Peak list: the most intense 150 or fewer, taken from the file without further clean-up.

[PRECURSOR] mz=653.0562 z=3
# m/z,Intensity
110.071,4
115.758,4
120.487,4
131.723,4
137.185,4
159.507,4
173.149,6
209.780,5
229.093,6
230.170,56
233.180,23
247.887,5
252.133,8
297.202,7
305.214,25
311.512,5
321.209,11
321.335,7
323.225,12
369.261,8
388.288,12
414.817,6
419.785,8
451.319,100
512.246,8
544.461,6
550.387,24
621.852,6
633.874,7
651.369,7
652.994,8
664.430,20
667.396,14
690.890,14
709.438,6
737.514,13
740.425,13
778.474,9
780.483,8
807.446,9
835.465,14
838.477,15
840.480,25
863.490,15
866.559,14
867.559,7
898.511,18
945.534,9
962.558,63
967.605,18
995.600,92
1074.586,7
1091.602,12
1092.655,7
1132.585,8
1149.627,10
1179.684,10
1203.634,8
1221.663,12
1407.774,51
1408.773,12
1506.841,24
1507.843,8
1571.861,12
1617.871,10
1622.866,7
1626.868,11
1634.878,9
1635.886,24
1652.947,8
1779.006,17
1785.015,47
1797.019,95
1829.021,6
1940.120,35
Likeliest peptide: (+304.21)-K(+304.21)EEPSNNVK(+304.21)
Conf.: very high, 99%
PTMs: a TMTpro tag on the N-terminus, a TMTpro tag on K1 and a TMTpro tag on K9
Backbone bonds with an ion: 8 of 8
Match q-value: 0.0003
From protein: Importin subunit beta-1 (Kpnb1, P70168)
Residues: 183-191
Organism: Mus musculus
Precursor neutral mass: 1956.147 Da
Stretches of unproven order: none
Peak assignments: y1 at 451.319; y2 at 550.387; y3 at 664.430; y4 at 778.474; y6 at 962.558; y7 at 1091.602; b1 at 737.514; b1(2+) at 369.261; b2 at 866.559; b3 at 995.600; b4 at 1092.655; b5 at 1179.684; b7 at 1407.774; b8 at 1506.841; y6-NH3 at 945.534; a3 at 967.605; internal-NN at 229.093; internal-PSNNV at 512.246; cleaved tag at 305.214; b2+i at 867.559; b7+i at 1408.773; b8+i at 1507.843

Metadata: Species sampled: Mus musculus. Experimental condition: strain: C57BL/6J; genotype: wild type; mixed in run: ages 6, 15, 24 and 30 months. Enzyme: trypsin. For these measurements the instrument was Orbitrap Fusion Lumos.